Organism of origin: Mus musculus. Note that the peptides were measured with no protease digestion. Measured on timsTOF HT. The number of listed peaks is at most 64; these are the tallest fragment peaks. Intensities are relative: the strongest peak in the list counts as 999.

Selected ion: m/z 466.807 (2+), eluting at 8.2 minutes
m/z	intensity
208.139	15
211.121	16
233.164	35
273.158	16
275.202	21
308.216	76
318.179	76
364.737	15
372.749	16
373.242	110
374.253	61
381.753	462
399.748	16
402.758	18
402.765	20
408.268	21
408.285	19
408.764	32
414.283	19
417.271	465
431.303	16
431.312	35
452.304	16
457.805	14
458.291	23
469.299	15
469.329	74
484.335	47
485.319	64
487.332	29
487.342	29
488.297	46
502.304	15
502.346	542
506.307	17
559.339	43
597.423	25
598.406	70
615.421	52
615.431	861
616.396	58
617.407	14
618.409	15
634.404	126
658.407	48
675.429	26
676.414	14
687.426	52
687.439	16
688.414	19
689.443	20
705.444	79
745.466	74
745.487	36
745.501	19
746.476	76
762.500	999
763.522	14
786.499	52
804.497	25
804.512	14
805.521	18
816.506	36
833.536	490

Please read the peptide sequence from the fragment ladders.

The uncharged mass of the precursor at m/z 466.807 (2+) is 931.599 Da.

The y-ion series, read from the C-terminus, with a start of 19.018 (water plus a proton):
y(n) 431.312: +412.294 = an open gap
y(n) 502.346: +71.034 = A
y(n) 615.431: +113.085 = L/I
y(n) 762.500: +147.069 = F
y(n) 833.536: +71.036 = A
Step from the last y ion to MH+: 99.07 = V

b series, read from the N-terminus, beginning at a proton (1.007):
b(n) 318.179: +317.172 = an open gap
b(n) 502.304: +184.125 = a gap, perhaps A + L/I
b(n) 658.407: +156.103 = R
b(n) 786.499: +128.092 = K
From the last b ion up to MH+ less water: 128.10 = K

Peptide matched to the spectrum: VAFLARKK, computed mass 931.597 Da. The mass differences alone cannot distinguish L from I.

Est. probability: 99%
Annotation: y5^2 = 308.216 | b3 = 318.179 | y6-17^2 = 373.242 | y6^2 = 381.753 | y7-17^2 = 408.764 | y3-17 = 414.283 | y7^2 = 417.271 | y3 = 431.312 | parent-18^2 = 457.805 | parent-17^2 = 458.291 | int LARK = 469.329 | y4-18 = 484.335 | y4-17 = 485.319 | int FLAR = 488.297 | b5 = 502.304 | y4 = 502.346 | y5-17 = 598.406 | y5 = 615.431 | b6 = 658.407 | y6-17 = 745.466 | y6 = 762.500 | b7 = 786.499 | y7-17 = 816.506 | y7 = 833.536